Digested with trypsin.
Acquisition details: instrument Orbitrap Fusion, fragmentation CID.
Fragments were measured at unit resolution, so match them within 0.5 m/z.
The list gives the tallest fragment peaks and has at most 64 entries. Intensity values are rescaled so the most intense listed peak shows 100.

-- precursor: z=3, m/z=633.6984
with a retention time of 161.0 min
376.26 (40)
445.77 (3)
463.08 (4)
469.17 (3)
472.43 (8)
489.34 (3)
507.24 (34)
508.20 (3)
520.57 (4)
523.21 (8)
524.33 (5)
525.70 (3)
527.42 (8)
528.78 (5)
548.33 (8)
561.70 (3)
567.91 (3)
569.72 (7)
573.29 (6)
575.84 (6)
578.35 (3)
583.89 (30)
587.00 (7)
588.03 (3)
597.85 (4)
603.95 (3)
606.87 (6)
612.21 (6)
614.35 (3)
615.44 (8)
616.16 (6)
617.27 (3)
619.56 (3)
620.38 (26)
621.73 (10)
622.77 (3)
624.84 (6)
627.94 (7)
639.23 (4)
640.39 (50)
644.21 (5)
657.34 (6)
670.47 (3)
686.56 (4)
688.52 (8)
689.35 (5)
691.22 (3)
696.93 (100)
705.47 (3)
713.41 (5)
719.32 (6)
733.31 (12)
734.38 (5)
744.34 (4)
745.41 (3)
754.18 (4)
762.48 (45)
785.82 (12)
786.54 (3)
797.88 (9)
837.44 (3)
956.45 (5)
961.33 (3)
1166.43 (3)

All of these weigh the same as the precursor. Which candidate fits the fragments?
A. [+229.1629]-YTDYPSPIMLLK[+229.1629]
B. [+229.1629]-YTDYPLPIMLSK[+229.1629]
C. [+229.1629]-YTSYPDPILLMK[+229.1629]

Candidate C: [+229.1629]-YTSYPDPILLMK[+229.1629]. Tally of matched b and y ions: 7 for A, 3 for B and 10 for C.

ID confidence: 98%
Matched peaks: b10^2 696.93; b9^2 640.39; b11^2 762.48; y1 376.26; y2 507.24; b8^2 583.89; y3 620.38; y4 733.31; y6^2 472.43; y4 iso1 734.38; b6 956.45; b4 744.34; y2 iso1 508.20; b8 1166.43; y8^2 578.35